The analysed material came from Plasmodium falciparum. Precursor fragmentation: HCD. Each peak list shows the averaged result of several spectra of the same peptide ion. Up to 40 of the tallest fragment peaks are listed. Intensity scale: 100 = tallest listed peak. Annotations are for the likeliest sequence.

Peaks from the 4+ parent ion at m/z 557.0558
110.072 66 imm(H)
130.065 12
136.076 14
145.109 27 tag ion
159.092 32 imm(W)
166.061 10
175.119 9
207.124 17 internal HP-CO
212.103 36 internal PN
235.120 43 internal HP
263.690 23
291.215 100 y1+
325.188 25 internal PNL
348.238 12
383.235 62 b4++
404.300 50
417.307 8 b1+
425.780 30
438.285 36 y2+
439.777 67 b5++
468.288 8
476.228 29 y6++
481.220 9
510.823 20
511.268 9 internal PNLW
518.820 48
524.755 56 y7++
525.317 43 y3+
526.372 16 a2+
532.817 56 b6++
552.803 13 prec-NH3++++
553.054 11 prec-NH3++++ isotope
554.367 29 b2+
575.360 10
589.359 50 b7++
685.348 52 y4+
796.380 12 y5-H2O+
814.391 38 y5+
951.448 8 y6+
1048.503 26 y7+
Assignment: (+144.10)-K(+144.10)HPNLWIPHEC(+57.02)SFK(+144.10)
ID confidence: 99%
Modifications: an iTRAQ 4-plex tag on the N-terminus, an iTRAQ 4-plex tag on K1, carbamidomethylation on C11 and an iTRAQ 4-plex tag on K14 | Elemental formula: C95[13C]9H157N26[15N]3O23S | Theoretical neutral mass: 2224.1941 Da | Explained intensity: 79%